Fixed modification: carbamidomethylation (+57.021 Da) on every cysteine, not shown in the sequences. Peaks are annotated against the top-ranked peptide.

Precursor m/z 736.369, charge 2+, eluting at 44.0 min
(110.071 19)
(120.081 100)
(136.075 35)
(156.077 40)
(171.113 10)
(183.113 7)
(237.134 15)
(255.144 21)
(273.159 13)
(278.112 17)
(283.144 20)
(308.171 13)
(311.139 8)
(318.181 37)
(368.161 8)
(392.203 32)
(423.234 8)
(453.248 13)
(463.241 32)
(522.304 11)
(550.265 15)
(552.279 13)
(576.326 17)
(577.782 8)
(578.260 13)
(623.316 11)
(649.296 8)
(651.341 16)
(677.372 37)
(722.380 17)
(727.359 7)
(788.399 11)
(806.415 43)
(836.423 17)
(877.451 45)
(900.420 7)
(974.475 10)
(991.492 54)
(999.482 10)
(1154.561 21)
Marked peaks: 110.071 is imm(H) | 120.081 is imm(F) | 136.075 is imm(Y) | 156.077 is y1 | 171.113 is b2 | 237.134 is y2-H2O | 255.144 is y2 | 278.112 is internal YN | 283.144 is internal FY-CO | 308.171 is internal AHV | 311.139 is internal FY | 318.181 is b3 | 368.161 is internal GFY | 392.203 is y3 | 423.234 is internal TLAH | 463.241 is y4 | 576.326 is y5 | 577.782 is y10++ | 578.260 is b5-NH3 | 649.296 is b6-NH3 | 677.372 is y6 | 727.359 is parent-H2O++ | 788.399 is y7-H2O | 806.415 is y7 | 877.451 is y8 | 974.475 is y9-NH3 | 991.492 is y9 | 1154.561 is y10
Candidate sequences:
#1 LGFYNAETLAHVH - 0.99
Molecular formula: C68H98N18O19 | Monoisotopic mass: 1470.7256 Da | Cleavages seen: 11 of 12 | Observed mass: 1470.723 Da | Stretches of unproven order: L1-G2

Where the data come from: The sample was obtained from Homo sapiens. Fragmentation | HCD.